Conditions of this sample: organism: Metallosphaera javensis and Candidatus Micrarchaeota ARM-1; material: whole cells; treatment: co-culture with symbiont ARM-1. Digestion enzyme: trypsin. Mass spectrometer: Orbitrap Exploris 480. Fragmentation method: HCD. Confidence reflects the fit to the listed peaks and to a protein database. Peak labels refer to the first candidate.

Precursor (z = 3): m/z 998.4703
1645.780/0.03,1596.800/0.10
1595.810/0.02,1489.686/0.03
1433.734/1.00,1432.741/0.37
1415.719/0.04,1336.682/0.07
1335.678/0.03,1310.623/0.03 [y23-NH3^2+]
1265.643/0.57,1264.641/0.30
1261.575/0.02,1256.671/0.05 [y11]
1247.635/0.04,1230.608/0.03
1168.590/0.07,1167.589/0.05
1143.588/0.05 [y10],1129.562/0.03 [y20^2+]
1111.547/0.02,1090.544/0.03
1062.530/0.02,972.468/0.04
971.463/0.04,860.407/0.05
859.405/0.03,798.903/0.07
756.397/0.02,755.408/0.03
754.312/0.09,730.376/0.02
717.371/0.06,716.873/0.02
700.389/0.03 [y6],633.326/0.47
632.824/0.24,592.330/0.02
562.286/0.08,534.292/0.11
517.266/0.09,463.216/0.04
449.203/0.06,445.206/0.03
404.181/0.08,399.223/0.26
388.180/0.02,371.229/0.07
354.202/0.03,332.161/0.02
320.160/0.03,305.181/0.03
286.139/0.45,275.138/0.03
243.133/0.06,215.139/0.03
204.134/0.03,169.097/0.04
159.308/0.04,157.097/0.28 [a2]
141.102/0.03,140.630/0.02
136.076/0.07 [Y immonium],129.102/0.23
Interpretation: SPDGSEYETNLENAMVIGEEKPEVKVE [60%]
Apparently also in the isolation window: GVELYPAPPVSEYSSLTGK (2+, m/z 997.51): y2 204.134, b3 286.139, y3 305.181, b4 399.223, b5 562.286, y6 592.330, b7 730.376, y9 971.463, y11 1167.589, y12 1264.641, y13 1335.678, y14 1432.741